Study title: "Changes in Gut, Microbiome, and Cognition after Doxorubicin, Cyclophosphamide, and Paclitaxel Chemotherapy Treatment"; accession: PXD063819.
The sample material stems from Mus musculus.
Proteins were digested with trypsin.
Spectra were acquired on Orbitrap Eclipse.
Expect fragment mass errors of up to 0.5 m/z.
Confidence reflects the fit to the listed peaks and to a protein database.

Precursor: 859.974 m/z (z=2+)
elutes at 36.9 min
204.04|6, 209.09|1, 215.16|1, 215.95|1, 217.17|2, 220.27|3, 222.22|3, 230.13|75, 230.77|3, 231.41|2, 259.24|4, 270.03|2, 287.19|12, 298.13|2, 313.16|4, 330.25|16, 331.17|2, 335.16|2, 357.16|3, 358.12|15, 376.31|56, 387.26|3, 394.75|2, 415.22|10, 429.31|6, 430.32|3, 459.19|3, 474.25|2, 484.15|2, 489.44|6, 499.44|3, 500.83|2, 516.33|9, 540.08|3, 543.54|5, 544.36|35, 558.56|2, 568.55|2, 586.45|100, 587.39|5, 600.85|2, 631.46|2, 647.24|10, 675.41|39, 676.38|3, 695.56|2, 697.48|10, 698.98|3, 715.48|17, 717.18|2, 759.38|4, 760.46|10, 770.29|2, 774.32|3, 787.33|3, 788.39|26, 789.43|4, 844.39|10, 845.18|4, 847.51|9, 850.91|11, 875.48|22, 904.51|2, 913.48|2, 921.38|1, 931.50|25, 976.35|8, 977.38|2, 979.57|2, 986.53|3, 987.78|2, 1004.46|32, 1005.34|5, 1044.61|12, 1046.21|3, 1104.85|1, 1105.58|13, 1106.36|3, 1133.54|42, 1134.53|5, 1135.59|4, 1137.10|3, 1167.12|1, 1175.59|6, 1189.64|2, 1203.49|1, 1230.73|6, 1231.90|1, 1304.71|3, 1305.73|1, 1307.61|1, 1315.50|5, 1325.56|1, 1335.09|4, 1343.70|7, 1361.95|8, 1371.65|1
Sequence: [TMT6plex]-GAGEMLSEEPLK[TMT6plex] (prob. 99%)
Molecular formula: C69[13C]8H129N15[15N]2O24S
Theoretical neutral mass: 1717.9326 Da
Share of listed intensity explained: 72%
Cleavages seen: 11 of 11
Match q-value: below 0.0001
Observed mass: 1717.933 Da
Assigned peaks:
m/z 259.24: a1
m/z 287.19: b1
m/z 330.25: a2
m/z 358.12: b2
m/z 376.31: y1
m/z 387.26: a3
m/z 415.22: b3
m/z 489.44: y2
m/z 516.33: a4
m/z 544.36: b4
m/z 586.45: y3
m/z 587.39: y3 M+1
m/z 647.24: a5
m/z 675.41: b5
m/z 676.38: b5 M+1
m/z 697.48: y4-H2O
m/z 715.48: y4
m/z 760.46: a6
m/z 788.39: b6
m/z 789.43: b6 M+1
m/z 844.39: y5
m/z 847.51: a7
m/z 850.91: precursor-H2O 2+
m/z 875.48: b7
m/z 913.48: y6-H2O
m/z 931.50: y6
m/z 986.53: b8-H2O
m/z 1004.46: b8
m/z 1005.34: b8 M+1
m/z 1044.61: y7
m/z 1105.58: a9
m/z 1133.54: b9
m/z 1134.53: b9 M+1
m/z 1175.59: y8
m/z 1230.73: b10
m/z 1231.90: b10 M+1
m/z 1304.71: y9
m/z 1305.73: y9 M+1